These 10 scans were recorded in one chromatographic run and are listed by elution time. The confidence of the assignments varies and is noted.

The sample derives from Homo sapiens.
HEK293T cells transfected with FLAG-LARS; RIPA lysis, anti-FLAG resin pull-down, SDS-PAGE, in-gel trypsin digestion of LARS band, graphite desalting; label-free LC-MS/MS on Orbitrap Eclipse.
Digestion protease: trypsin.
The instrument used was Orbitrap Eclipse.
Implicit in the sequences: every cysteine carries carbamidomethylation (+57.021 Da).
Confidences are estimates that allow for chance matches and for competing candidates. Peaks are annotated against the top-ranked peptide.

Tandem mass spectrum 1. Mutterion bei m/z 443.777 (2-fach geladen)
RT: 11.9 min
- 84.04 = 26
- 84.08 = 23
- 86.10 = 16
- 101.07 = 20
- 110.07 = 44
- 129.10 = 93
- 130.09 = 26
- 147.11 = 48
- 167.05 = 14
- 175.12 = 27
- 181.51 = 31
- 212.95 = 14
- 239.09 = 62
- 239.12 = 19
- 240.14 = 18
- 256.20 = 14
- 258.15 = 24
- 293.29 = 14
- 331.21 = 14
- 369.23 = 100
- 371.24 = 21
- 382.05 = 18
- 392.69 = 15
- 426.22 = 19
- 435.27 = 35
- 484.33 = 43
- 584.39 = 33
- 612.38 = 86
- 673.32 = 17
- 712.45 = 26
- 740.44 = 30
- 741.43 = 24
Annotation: 84.04 (imm. Q-17) | 84.08 (imm. K-17) | 86.10 (imm. L/I) | 101.07 (imm. Q) | 129.10 (y1-18) | 130.09 (y1-17) | 147.11 (y1) | 258.15 (y2-17) | 371.24 (b3) | 435.27 (precursor-17(2+)) | 484.33 (b4) | 584.39 (a5) | 612.38 (b5) | 712.45 (a6) | 740.44 (b6)
Likeliest peptide: RLTLQQK
Certainty: fair

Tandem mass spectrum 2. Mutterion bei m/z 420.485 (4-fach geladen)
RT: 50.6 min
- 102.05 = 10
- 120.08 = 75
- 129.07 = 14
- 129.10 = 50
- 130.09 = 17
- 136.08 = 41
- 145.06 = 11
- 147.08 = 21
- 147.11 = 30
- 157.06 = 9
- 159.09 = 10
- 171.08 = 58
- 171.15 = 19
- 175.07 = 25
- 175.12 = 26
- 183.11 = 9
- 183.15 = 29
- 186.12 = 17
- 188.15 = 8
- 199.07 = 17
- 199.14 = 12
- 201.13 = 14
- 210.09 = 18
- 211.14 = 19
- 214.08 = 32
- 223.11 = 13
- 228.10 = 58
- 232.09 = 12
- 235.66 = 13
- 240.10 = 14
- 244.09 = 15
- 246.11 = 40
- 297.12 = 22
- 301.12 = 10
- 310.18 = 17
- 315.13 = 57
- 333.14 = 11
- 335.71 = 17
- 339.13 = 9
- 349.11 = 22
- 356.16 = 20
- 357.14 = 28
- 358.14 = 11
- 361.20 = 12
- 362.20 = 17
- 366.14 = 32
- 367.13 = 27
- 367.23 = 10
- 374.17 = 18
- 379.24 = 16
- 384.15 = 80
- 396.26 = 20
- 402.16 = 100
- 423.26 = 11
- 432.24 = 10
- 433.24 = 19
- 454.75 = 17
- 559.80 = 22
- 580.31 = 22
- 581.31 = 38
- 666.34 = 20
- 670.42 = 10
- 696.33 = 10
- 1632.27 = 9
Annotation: 102.05 (imm. E) | 120.08 (imm. F) | 129.10 (y1-18) | 130.09 (y1-17) | 136.08 (imm. Y) | 147.08 (y2-17(2+)) | 147.11 (y1) | 186.12 (b2) | 310.18 (y2) | 379.24 (b4-17) | 396.26 (b4) | 423.26 (y3) | 454.75 (y7(2+)) | 559.80 (y9-18(2+)) | 666.34 (y5)
Likeliest peptide: GKPIFEVNKQDIYK
Certainty: firm

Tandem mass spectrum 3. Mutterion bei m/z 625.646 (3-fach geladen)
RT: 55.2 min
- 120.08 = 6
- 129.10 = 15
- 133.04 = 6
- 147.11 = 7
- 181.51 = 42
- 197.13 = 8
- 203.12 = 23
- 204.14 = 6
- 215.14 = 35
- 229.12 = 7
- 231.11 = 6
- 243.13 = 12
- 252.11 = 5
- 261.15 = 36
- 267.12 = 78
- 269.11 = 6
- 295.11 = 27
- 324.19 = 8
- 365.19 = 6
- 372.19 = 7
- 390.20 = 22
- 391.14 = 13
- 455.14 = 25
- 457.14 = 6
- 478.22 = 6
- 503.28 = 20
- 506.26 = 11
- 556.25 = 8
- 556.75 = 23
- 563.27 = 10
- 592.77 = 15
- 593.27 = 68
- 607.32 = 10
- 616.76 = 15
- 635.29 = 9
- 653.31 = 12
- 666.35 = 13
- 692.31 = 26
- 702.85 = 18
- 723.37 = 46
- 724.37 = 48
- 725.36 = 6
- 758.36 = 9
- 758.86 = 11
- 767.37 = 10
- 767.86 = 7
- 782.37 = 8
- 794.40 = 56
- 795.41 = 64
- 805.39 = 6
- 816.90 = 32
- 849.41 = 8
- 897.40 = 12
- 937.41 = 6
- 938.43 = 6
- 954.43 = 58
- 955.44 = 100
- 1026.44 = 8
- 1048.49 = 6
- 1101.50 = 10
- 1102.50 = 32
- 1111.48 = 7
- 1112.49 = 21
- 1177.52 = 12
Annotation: 129.10 (y1-18) | 147.11 (y1) | 215.14 (a2) | 243.13 (b2) | 324.19 (b3-18) | 563.27 (y5) | 653.31 (y11(2+)) | 692.31 (y6) | 702.85 (y12(2+)) | 758.36 (y13-18(2+)) | 758.86 (y13-18(2+) iso1) | 767.37 (y13(2+)) | 805.39 (y7) | 816.90 (y14(2+)) | 1048.49 (y9) | 1177.52 (y10)
Likeliest peptide: EIVEVKEENIEDATEK
Certainty: firm

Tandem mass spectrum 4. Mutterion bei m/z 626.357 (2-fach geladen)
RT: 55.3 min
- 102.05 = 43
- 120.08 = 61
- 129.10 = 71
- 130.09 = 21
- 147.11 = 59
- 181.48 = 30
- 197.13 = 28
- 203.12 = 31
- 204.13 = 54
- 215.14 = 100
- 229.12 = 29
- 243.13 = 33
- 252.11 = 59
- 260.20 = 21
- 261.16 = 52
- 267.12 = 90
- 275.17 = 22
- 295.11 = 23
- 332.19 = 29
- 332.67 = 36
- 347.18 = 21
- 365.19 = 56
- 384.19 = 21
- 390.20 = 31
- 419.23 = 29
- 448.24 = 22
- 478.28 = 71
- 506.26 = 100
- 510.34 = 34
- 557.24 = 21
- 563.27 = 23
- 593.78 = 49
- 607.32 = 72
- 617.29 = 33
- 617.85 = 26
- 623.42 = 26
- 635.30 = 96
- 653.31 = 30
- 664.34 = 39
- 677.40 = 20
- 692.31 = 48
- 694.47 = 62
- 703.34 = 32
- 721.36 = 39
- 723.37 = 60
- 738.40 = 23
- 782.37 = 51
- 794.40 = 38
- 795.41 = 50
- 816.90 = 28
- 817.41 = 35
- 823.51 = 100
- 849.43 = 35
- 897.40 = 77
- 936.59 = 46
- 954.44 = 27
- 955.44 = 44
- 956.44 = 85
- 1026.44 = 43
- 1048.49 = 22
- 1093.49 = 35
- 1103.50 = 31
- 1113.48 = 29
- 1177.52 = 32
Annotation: 102.05 (imm. E) | 129.10 (y1-18) | 130.09 (y1-17) | 147.11 (y1) | 260.20 (y2) | 510.34 (y4) | 617.85 (precursor-17(2+)) | 623.42 (y5) | 694.47 (y6) | 823.51 (y7) | 936.59 (y8)
Likeliest peptide: GSGNLEAIHIIK
Certainty: good
Probable co-eluting peptide: EIVEVKEENIEDATEK (3+), giving 243.13 (b2) | 448.24 (y4) | 563.27 (y5) | 692.31 (y6) | 1048.49 (y9) | 1177.52 (y10)

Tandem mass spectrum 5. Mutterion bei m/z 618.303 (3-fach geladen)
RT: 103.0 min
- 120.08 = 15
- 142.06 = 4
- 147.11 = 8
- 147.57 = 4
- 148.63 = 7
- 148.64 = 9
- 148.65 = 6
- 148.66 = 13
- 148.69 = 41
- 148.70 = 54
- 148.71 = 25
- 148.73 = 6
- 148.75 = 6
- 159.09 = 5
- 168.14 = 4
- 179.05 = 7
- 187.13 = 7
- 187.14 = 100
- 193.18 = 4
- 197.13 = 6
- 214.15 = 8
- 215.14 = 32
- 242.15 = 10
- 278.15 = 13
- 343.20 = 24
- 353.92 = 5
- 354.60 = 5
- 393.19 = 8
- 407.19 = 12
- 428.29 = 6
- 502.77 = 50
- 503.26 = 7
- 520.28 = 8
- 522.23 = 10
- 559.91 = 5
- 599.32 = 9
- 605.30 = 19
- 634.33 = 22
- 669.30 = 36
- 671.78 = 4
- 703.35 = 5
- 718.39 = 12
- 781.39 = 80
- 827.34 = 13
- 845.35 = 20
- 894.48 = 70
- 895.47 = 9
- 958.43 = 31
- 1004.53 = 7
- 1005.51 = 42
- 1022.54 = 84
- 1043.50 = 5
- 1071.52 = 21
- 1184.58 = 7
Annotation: 120.08 (imm. F) | 393.19 (y3) | 522.23 (y4) | 605.30 (y5-64) | 669.30 (y5) | 718.39 (y6-64) | 827.34 (b7-18) | 845.35 (b7) | 895.47 (y7) | 958.43 (b8) | 1071.52 (b9)
Likeliest peptide: DRPMEESLLLFEAM[Oxidation]R
Certainty: good

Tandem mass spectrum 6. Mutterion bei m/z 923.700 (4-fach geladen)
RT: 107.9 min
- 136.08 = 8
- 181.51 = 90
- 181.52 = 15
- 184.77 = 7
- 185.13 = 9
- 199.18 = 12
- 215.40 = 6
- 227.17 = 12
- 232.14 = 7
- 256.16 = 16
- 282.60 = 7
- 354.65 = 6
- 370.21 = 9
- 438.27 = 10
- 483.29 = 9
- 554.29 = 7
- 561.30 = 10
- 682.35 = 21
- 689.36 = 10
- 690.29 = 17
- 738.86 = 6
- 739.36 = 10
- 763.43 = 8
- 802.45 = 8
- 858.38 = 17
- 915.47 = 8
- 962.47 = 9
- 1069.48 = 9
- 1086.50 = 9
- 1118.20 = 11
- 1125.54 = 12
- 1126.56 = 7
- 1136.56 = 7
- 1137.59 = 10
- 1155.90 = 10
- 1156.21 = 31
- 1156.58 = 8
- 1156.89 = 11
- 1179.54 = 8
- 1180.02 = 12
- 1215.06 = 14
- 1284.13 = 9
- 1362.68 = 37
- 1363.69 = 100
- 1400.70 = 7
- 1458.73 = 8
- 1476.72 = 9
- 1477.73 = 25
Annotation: 136.08 (imm. Y) | 199.18 (a2) | 227.17 (b2) | 232.14 (y2) | 554.29 (b9(2+)) | 561.30 (y5) | 689.36 (y6) | 802.45 (y7) | 962.47 (y8) | 1086.50 (y18(2+)) | 1118.20 (y29(3+)) | 1125.54 (y9) | 1126.56 (b20(2+)) | 1155.90 (y30(3+)) | 1179.54 (y20(2+)) | 1215.06 (y21(2+)) | 1284.13 (b23(2+))
Likeliest peptide: LLLFDRHPDGVASVSFRDPEEADYCIQTLDGR
Certainty: good

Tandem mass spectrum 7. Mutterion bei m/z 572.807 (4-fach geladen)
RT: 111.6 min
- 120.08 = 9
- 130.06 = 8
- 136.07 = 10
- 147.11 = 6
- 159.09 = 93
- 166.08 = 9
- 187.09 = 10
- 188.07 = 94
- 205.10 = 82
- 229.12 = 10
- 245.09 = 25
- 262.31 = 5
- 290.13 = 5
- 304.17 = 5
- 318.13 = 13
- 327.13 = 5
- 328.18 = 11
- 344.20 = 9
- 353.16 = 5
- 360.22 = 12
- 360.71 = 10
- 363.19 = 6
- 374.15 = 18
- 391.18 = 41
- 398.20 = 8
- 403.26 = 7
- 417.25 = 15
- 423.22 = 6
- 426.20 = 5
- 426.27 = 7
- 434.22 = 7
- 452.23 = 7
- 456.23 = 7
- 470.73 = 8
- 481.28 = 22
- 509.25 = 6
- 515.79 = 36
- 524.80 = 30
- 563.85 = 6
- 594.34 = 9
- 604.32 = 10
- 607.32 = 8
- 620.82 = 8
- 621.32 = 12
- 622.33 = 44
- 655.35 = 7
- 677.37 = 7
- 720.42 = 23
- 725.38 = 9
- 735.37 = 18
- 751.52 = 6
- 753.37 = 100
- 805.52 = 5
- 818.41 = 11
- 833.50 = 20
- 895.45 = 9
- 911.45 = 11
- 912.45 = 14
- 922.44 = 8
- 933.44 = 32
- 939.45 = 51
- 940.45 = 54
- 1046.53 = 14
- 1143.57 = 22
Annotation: 120.08 (imm. F) | 136.07 (imm. Y) | 147.11 (y1) | 304.17 (b5(2+)) | 360.71 (b6(2+)) | 417.25 (b7(2+)) | 423.22 (int(PPID)) | 426.27 (int(AIIQ)) | 481.28 (b8(2+)) | 515.79 (b9-18(2+)) | 524.80 (b9(2+)) | 607.32 (b5) | 620.82 (y10(2+)) | 655.35 (y5) | 720.42 (b6) | 818.41 (y6) | 833.50 (b7) | 933.44 (y7) | 1046.53 (y8) | 1143.57 (y9)
Likeliest peptide: RIHEAIIQSPPIDYFDVFK
Certainty: firm

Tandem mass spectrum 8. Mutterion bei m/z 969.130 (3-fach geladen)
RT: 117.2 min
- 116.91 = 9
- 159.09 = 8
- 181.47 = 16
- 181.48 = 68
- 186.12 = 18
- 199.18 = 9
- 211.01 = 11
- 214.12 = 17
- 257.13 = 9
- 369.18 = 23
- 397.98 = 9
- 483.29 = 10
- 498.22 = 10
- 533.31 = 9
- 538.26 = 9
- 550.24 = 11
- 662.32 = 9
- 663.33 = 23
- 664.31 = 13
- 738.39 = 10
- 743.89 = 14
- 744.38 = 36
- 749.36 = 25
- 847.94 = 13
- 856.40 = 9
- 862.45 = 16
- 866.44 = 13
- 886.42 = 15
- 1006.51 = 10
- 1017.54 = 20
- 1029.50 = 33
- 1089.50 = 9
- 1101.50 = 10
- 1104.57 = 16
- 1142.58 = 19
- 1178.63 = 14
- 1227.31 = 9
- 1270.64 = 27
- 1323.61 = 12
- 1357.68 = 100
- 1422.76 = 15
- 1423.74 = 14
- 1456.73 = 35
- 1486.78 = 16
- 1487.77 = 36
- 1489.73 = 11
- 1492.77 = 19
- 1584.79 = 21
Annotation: no assignments
Likeliest peptide: not identified
Several fragments fit a peptide of similar m/z: LLQQVSQIYQSIEFSR (2+), giving 538.26 (y4) | 866.44 (y7) | 1029.50 (y8) | 1142.58 (y9) | 1270.64 (y10) | 1357.68 (y11)

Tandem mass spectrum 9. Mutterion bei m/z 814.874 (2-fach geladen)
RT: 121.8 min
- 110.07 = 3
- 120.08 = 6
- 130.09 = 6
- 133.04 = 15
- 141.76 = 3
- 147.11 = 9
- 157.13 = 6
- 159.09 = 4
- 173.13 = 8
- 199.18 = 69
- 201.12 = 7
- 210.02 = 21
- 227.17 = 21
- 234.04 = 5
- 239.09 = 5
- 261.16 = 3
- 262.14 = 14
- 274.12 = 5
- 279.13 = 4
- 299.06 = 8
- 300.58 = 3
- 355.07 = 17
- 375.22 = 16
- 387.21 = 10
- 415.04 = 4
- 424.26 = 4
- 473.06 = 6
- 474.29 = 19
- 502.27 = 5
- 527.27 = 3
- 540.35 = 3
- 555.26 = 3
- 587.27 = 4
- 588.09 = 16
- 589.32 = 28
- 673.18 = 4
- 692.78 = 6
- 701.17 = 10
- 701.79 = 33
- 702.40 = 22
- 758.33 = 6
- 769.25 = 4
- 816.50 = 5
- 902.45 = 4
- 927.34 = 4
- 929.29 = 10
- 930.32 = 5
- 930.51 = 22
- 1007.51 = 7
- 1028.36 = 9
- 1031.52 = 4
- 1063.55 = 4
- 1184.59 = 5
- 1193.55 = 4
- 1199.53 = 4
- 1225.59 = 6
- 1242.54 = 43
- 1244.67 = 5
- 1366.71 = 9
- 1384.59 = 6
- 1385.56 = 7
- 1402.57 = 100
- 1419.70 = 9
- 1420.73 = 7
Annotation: 130.09 (y1-17) | 133.04 (imm. C(cam)) | 147.11 (y1) | 199.18 (a2) | 227.17 (b2) | 274.12 (int(LC)) | 387.21 (b3) | 692.78 (y10-18(2+)) | 701.79 (y10(2+)) | 758.33 (y11(2+)) | 1242.54 (y9) | 1385.56 (y10-17) | 1402.57 (y10)
Likeliest peptide: LLCM[Oxidation]QRQDEYEK
Certainty: good

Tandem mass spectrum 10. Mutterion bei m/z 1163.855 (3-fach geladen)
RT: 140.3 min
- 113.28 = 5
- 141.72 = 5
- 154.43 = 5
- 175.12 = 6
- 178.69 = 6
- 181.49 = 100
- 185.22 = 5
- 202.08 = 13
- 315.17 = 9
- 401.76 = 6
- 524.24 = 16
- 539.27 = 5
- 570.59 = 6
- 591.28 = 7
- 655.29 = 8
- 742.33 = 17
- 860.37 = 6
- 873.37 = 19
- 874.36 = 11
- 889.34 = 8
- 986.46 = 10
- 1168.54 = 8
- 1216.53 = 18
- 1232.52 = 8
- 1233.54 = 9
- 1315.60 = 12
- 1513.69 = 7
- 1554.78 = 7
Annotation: 175.12 (y1) | 202.08 (b2) | 315.17 (b3) | 524.24 (y4) | 591.28 (b5) | 655.29 (y5) | 742.33 (y6) | 860.37 (b8-18) | 873.37 (y7) | 1216.53 (y10) | 1315.60 (y11)
Likeliest peptide: SNLFEDATSALVTGQSYENM[Oxidation]VTEIMSMGYER
Certainty: good